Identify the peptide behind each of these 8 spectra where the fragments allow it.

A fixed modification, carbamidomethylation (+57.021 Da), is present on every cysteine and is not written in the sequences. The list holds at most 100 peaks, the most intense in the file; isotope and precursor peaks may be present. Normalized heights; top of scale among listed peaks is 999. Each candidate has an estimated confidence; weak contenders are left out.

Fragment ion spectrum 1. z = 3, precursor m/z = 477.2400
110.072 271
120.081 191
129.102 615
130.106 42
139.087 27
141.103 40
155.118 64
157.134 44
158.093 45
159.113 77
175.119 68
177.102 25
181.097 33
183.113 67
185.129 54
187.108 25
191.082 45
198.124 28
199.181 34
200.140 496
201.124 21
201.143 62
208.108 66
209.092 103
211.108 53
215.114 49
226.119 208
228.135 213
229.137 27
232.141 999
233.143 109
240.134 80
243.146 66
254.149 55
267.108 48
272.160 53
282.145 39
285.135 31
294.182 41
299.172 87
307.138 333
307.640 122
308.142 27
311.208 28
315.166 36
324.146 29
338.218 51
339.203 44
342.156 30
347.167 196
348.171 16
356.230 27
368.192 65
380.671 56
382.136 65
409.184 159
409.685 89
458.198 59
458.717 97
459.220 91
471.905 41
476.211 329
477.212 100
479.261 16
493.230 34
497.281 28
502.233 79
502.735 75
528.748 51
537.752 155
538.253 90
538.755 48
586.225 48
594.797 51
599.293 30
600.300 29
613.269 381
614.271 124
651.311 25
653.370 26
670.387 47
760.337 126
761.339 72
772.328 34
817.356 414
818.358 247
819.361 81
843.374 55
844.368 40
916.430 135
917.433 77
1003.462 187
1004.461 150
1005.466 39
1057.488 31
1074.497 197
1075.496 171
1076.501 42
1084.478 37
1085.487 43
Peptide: KNIASVGFHEDGR [90%]
Ions assigned: 175.119 is y1, 232.141 is y2, 347.167 is y3, 613.269 is y5, 307.138 is y5 2+, 760.337 is y6, 380.671 is y6 2+, 817.356 is y7, 409.184 is y7 2+, 916.430 is y8, 458.717 is y8 2+, 1003.462 is y9, 502.233 is y9 2+, 1074.497 is y10, 537.752 is y10 2+, 651.311 is y12 2+, 243.146 is b2, 356.230 is b3, 670.387 is b7, 158.093 is y1-NH3, 215.114 is y2-NH3, 458.198 is y4-H2O, 493.230 is y9-H2O 2+, 528.748 is y10-H2O 2+, 226.119 is b2-NH3, 338.218 is b3-H2O, 339.203 is b3-NH3, 157.134 is IA-CO internal, 159.113 is SV-CO internal, 185.129 is IA internal, 187.108 is SV internal, 200.140 is NI-CO internal, 228.135 is NI internal, 254.149 is IAS-H2O internal, 267.108 is HE internal, 272.160 is IAS internal, 285.135 is FH internal, 299.172 is NIA internal, 315.166 is ASVG internal, 342.156 is GFH internal, 382.136 is HED internal, 110.072 is imm. H, 120.081 is imm. F, 201.143 is NI-CO internal iso1, 229.137 is NI internal iso1, 233.143 is y2 iso1, 307.640 is y5 2+ iso1, 308.142 is y5 2+ iso2, 348.171 is y3 iso1, 409.685 is y7 2+ iso1, 459.220 is y8 2+ iso1, 502.735 is y9 2+ iso1, 538.253 is y10 2+ iso1, 538.755 is y10 2+ iso2, 614.271 is y5 iso1, 761.339 is y6 iso1, 818.358 is y7 iso1, 819.361 is y7 iso2, 917.433 is y8 iso1, 1004.461 is y9 iso1, 1005.466 is y9 iso2, 1075.496 is y10 iso1, 1076.501 is y10 iso2

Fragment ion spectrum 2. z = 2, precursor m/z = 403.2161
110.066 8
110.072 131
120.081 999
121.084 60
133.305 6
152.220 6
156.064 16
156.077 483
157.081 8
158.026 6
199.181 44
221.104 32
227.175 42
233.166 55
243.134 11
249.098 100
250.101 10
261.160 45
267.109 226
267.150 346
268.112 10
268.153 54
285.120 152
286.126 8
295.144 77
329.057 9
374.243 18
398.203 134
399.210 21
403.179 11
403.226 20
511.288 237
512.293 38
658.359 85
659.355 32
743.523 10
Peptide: FFILEH [65%]; or FFIIEH [35%]
The sequence fits with Ile and with Leu.
Ions assigned, taking the likeliest candidate: 156.077 is y1, 285.120 is y2, 398.203 is y3, 511.288 is y4, 658.359 is y5, 295.144 is b2, 267.109 is y2-H2O, 267.150 is a2, 199.181 is IL-CO internal, 227.175 is IL internal, 233.166 is FI-CO internal, 243.134 is LE internal, 261.160 is FI internal, 374.243 is FIL internal, 110.072 is imm. H, 120.081 is imm. F, 121.084 is imm. F iso1, 157.081 is y1 iso1, 268.112 is y2-H2O iso1, 268.153 is a2 iso1, 399.210 is y3 iso1, 512.293 is y4 iso1

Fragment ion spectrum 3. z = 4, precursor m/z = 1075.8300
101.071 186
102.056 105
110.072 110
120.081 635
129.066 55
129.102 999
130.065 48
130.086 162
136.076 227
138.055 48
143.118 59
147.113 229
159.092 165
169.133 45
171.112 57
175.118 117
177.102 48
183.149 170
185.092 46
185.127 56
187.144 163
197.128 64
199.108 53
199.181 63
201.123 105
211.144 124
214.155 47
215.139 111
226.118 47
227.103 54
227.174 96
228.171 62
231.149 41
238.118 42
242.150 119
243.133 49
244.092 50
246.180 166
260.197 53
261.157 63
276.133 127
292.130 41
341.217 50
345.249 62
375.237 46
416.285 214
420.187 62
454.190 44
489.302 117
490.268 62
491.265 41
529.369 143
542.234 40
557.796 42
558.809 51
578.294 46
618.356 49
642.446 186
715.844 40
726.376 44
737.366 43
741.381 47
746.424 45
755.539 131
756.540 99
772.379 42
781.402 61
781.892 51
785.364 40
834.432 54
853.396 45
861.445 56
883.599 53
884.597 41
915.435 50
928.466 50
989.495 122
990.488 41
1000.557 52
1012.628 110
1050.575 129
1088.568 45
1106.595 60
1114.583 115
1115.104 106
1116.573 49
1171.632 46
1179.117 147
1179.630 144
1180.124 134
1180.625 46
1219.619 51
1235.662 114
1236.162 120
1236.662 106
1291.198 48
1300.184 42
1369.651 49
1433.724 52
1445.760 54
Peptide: LRKVFDKYM[+15.9949]TISGFQIEETIDRETSGNLEQLLLAVVK [90%]
Ions assigned: 147.113 is y1, 246.180 is y2, 345.249 is y3, 416.285 is y4, 529.369 is y5, 642.446 is y6, 755.539 is y7, 883.599 is y8, 1012.628 is y9, 1179.117 is y21 2+, 1235.662 is y22 2+, 1219.619 is y32 3+, 129.102 is y1-H2O, 130.086 is y1-NH3, 228.171 is y2-H2O, 1291.198 is y23-NH3 2+, 741.381 is b12-NH3 2+, 292.130 is SGF internal, 375.237 is KVF internal, 420.187 is SGFQ internal, 490.268 is KVFD internal, 101.071 is imm. Q, 102.056 is imm. E, 120.081 is imm. F, 136.076 is imm. Y, 756.540 is y7 iso1, 884.597 is y8 iso1, 1236.162 is y22 2+ iso1, 1236.662 is y22 2+ iso2

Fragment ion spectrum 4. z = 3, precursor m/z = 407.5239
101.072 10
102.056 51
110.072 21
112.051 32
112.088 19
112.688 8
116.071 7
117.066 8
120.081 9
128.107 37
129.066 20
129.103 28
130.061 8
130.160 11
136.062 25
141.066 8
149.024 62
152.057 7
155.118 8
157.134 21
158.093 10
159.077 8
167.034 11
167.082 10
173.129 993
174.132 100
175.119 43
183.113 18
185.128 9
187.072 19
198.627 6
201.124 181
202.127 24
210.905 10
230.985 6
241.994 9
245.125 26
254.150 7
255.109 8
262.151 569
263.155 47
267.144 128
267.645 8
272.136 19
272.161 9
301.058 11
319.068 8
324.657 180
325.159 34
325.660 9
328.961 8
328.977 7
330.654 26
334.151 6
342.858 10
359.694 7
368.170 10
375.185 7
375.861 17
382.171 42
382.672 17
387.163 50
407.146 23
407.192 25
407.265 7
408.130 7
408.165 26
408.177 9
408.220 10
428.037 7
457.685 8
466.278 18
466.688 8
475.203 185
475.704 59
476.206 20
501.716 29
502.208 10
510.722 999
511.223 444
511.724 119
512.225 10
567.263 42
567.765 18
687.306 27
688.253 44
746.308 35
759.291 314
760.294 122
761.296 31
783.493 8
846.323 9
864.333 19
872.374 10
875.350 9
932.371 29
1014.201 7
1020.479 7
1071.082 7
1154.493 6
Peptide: SLAGEDDRDSR [99%]
Ions assigned: 175.119 is y1, 262.151 is y2, 267.144 is y4 2+, 324.657 is y5 2+, 382.171 is y6 2+, 475.203 is y8 2+, 510.722 is y9 2+, 567.263 is y10 2+, 201.124 is b2, 272.161 is b3, 158.093 is y1-NH3, 245.125 is y2-NH3, 746.308 is y6-NH3, 875.350 is y7-NH3, 932.371 is y8-NH3, 466.688 is y8-NH3 2+, 501.716 is y9-H2O 2+, 502.208 is y9-NH3 2+, 183.113 is b2-H2O, 254.150 is b3-H2O, 173.129 is a2, 101.072 is AG-CO internal, 129.066 is AG internal, 157.134 is LA-CO internal, 159.077 is GE-CO internal, 185.128 is LA internal, 187.072 is GE internal, 272.136 is DR internal, 387.163 is DDR internal, 102.056 is imm. E, 112.088 is imm. R-NH3, 174.132 is a2 iso1, 202.127 is b2 iso1, 263.155 is y2 iso1, 267.645 is y4 2+ iso1, 325.159 is y5 2+ iso1, 325.660 is y5 2+ iso2, 382.672 is y6 2+ iso1, 475.704 is y8 2+ iso1, 476.206 is y8 2+ iso2, 511.223 is y9 2+ iso1, 511.724 is y9 2+ iso2, 512.225 is y9 2+ iso3, 567.765 is y10 2+ iso1

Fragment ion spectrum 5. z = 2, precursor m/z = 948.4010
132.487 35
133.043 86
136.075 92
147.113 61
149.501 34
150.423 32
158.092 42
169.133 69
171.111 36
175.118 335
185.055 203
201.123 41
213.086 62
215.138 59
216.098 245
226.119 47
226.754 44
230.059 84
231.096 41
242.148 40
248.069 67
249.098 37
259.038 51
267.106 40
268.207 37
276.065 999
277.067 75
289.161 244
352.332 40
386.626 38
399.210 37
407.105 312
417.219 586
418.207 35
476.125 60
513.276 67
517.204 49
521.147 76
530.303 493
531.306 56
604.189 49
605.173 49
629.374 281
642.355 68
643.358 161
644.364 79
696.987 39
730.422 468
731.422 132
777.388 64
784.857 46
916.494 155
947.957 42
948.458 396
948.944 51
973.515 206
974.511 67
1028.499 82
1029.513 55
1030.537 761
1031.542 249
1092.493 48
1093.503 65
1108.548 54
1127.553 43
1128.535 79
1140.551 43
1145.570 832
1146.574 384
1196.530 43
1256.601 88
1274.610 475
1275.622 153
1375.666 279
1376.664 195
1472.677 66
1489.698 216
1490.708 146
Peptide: CDMNTEN[+0.9840]GGWTVIQNR [99%]
Ions assigned: 175.118 is y1, 289.161 is y2, 417.219 is y3, 530.303 is y4, 629.374 is y5, 730.422 is y6, 916.494 is y7, 973.515 is y8, 1030.537 is y9, 1145.570 is y10, 1274.610 is y11, 1375.666 is y12, 1489.698 is y13, 276.065 is b2, 407.105 is b3, 521.147 is b4, 158.092 is y1-NH3, 399.210 is y3-H2O, 513.276 is y4-NH3, 1127.553 is y10-H2O, 1128.535 is y10-NH3, 1256.601 is y11-H2O, 1472.677 is y13-NH3, 604.189 is b5-H2O, 605.173 is b5-NH3, 133.043 is a1, 248.069 is a2, 201.123 is TV internal, 213.086 is TE-H2O internal, 216.098 is NT internal, 231.096 is TE internal, 242.148 is IQ internal, 277.067 is b2 iso1, 531.306 is y4 iso1, 731.422 is y6 iso1, 974.511 is y8 iso1, 1031.542 is y9 iso1, 1146.574 is y10 iso1, 1275.622 is y11 iso1, 1376.664 is y12 iso1, 1490.708 is y13 iso1

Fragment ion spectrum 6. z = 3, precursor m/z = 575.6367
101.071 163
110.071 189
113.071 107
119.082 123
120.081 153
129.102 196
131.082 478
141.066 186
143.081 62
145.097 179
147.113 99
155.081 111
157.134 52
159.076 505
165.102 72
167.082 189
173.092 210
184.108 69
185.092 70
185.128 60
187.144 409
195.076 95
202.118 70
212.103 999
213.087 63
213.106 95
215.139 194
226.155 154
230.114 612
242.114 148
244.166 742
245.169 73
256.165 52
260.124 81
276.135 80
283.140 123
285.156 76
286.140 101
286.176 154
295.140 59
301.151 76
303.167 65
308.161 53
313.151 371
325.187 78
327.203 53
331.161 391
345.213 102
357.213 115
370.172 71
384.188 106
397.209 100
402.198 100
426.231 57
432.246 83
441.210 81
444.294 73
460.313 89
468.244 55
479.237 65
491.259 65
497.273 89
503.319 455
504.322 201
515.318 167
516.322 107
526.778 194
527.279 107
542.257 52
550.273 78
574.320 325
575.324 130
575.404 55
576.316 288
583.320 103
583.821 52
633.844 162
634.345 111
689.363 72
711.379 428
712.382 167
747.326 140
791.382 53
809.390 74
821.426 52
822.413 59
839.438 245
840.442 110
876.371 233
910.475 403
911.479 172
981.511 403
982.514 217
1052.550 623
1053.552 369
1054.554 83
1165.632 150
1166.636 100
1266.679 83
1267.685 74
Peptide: ASATQTIAAAQHAASTPK [99%]
Ions assigned: 147.113 is y1, 244.166 is y2, 345.213 is y3, 432.246 is y4, 711.379 is y7, 839.438 is y8, 910.475 is y9, 981.511 is y10, 491.259 is y10 2+, 1052.550 is y11, 526.778 is y11 2+, 1165.632 is y12, 583.320 is y12 2+, 1266.679 is y13, 633.844 is y13 2+, 159.076 is b2, 230.114 is b3, 331.161 is b4, 129.102 is y1-H2O, 226.155 is y2-H2O, 327.203 is y3-H2O, 821.426 is y8-H2O, 822.413 is y8-NH3, 689.363 is y14-NH3 2+, 141.066 is b2-H2O, 212.103 is b3-H2O, 313.151 is b4-H2O, 441.210 is b5-H2O, 542.257 is b6-H2O, 131.082 is a2, 202.118 is a3, 303.167 is a4, 143.081 is AA internal, 145.097 is AT-CO internal, 155.081 is AT-H2O internal, 157.134 is IA-CO internal, 173.092 is AT internal, 185.128 is IA internal, 187.144 is TI-CO internal, 215.139 is TI internal, 242.114 is SAT-H2O internal, 256.165 is IAA internal, 260.124 is SAT internal, 283.140 is ATQ-H2O internal, 286.140 is STP internal, 286.176 is TIA internal, 301.151 is ATQ internal, 357.213 is TIAA internal, 402.198 is ATQT internal, 101.071 is imm. Q, 110.071 is imm. H, 213.106 is b3-H2O iso1, 245.169 is y2 iso1, 527.279 is y11 2+ iso1, 583.821 is y12 2+ iso1, 634.345 is y13 2+ iso1, 712.382 is y7 iso1, 840.442 is y8 iso1, 911.479 is y9 iso1, 982.514 is y10 iso1, 1053.552 is y11 iso1, 1054.554 is y11 iso2, 1166.636 is y12 iso1, 1267.685 is y13 iso1

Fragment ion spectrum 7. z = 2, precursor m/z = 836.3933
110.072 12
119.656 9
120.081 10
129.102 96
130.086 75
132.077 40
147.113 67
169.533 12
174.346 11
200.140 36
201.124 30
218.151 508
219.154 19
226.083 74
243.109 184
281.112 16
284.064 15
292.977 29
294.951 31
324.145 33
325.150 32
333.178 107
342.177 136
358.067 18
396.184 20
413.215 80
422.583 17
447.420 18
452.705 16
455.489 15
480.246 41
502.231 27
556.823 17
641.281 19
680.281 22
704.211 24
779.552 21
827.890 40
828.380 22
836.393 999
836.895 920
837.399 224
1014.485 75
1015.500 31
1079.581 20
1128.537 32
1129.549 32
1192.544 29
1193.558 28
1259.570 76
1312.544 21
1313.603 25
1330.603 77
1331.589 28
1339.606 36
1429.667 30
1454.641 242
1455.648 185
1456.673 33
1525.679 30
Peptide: [+43.0058]-SSDFIAEENRFWK [50%]
Ions assigned: 147.113 is y1, 1192.544 is b10, 1339.606 is b11, 1525.679 is b12, 129.102 is y1-H2O, 130.086 is y1-NH3, 827.890 is p-NH3 2+, 836.393 is p 2+, 120.081 is imm. F, 836.895 is p 2+ iso1, 837.399 is p 2+ iso2

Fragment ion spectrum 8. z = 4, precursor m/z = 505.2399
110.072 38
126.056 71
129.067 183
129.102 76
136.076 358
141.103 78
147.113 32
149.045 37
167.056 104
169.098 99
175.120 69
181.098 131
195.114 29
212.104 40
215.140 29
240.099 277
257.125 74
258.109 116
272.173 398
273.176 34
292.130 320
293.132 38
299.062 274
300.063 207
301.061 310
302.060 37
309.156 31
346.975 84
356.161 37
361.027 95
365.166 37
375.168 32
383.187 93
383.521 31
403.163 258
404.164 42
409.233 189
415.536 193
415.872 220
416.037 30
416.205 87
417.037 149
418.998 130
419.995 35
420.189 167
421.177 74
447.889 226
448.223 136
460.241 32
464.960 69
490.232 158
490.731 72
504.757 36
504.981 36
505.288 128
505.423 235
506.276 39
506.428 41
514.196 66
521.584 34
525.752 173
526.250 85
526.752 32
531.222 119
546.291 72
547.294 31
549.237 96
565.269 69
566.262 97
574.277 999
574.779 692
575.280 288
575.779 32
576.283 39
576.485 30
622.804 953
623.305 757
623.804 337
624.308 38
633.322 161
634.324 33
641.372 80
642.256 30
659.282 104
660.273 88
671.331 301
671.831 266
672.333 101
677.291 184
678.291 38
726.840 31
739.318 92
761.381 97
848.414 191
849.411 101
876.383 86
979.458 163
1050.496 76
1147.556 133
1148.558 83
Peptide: QQYQ[+0.9840]QPPPAMSQSHHPR [30%]; or Q[+0.9840]QYQQPPPAMSQSHHPR [30%]; or QQ[+0.9840]YQQPPPAMSQSHHPR [20%]; or QQYQQ[+0.9840]PPPAMSQSHHPR [15%]
Positional isomers that this scan does not fully resolve.
Ions assigned, taking the likeliest candidate: 175.120 is y1, 272.173 is y2, 409.233 is y3, 546.291 is y4, 633.322 is y5, 761.381 is y6, 848.414 is y7, 979.458 is y8, 490.232 is y8 2+, 1050.496 is y9, 525.752 is y9 2+, 1147.556 is y10, 574.277 is y10 2+, 383.187 is y10 3+, 622.804 is y11 2+, 415.536 is y11 3+, 671.331 is y12 2+, 447.889 is y12 3+, 257.125 is b2, 420.189 is b3, 549.237 is b4, 677.291 is b5, 565.269 is y10-H2O 2+, 726.840 is y13-NH3 2+, 240.099 is b2-NH3, 403.163 is b3-NH3, 531.222 is b4-H2O, 659.282 is b5-H2O, 660.273 is b5-NH3, 141.103 is PA-CO internal, 169.098 is PA internal, 195.114 is PP internal, 258.109 is Q[+0.9840]Q internal, 292.130 is QY internal, 110.072 is imm. H, 136.076 is imm. Y, 273.176 is y2 iso1, 293.132 is QY internal iso1, 383.521 is y10 3+ iso1, 404.164 is b3-NH3 iso1, 415.872 is y11 3+ iso1, 416.205 is y11 3+ iso2, 448.223 is y12 3+ iso1, 490.731 is y8 2+ iso1, 526.250 is y9 2+ iso1, 526.752 is y9 2+ iso2, 547.294 is y4 iso1, 574.779 is y10 2+ iso1, 575.280 is y10 2+ iso2, 575.779 is y10 2+ iso3, 623.305 is y11 2+ iso1, 623.804 is y11 2+ iso2, 624.308 is y11 2+ iso3, 634.324 is y5 iso1, 671.831 is y12 2+ iso1, 672.333 is y12 2+ iso2, 678.291 is b5 iso1, 849.411 is y7 iso1, 1148.558 is y10 iso1

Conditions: Sample origin: Homo sapiens. Peptides were fragmented with HCD.